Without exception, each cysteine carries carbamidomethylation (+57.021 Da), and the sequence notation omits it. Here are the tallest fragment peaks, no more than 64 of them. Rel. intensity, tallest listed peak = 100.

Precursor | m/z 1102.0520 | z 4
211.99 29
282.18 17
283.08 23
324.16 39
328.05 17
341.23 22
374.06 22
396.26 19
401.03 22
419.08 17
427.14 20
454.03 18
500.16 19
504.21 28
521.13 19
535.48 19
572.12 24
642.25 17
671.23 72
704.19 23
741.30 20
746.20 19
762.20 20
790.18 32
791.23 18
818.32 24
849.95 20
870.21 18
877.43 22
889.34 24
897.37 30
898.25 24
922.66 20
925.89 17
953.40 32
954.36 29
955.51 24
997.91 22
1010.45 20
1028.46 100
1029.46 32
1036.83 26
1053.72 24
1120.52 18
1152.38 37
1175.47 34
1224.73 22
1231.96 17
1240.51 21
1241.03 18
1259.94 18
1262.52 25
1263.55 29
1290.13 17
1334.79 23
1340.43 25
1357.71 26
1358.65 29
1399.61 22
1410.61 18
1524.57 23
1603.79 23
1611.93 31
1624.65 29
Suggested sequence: HTDAFVPGQPFELQFLVLENEYQVFVNSKPICQFAHR
Estimated confidence: 90%
Alternative assignments: n/a
Theoretical neutral mass: 4404.1790 Da
Precursor error: -0.0 ppm
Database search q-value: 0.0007
Termini: one end was not made by the enzyme
Residues whose order the peaks leave open: H1-F5, P7-Q9, P10-L16, V17-V24, F25-V26, N27-K29, P30-I31, C32-R37
Peak identities:
572.12,b5+
671.23,b6+
818.32,y6+
953.40,b9+
1010.45,y8-H2O+
1028.46,y8+
1029.46,y8+ isotope
1290.13,y21++
1357.71,y11+
1524.57,b26++
1603.79,y13+

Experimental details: Digestion enzyme: trypsin. Peptides were fragmented with HCD. Low-resolution MS/MS; allow 0.5 m/z on fragment masses.